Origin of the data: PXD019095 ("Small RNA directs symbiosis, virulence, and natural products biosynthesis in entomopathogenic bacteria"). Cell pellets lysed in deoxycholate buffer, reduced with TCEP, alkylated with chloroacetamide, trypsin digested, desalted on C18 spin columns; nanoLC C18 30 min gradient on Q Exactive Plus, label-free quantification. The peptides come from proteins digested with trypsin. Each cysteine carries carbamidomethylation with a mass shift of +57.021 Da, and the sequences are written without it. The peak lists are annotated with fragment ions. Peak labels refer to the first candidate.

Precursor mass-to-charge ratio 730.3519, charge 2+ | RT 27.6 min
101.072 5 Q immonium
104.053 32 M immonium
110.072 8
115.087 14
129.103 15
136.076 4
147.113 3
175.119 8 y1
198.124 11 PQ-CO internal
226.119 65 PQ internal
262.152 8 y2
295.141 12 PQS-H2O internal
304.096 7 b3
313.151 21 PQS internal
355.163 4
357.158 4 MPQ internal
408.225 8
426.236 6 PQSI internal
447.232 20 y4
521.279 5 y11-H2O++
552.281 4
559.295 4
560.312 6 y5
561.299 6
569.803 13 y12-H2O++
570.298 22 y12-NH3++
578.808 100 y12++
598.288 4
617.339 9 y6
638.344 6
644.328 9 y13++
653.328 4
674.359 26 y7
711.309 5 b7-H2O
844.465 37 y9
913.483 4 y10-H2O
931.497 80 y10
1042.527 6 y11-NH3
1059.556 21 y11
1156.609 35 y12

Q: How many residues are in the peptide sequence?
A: A total of 15 residues.

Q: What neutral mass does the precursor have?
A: 1458.689 Da, obtained as 2 × (m/z − 1.00728).

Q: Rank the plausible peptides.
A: GDMPQSIGGGIGQSR - 0.99

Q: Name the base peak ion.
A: The identity of the m/z 578.808 peak is y12++: the last 12 residues (PQSIGGGIGQSR), charge 2+.

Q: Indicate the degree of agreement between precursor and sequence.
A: The calculated m/z comes out at 730.3515, for an error of +0.5 ppm.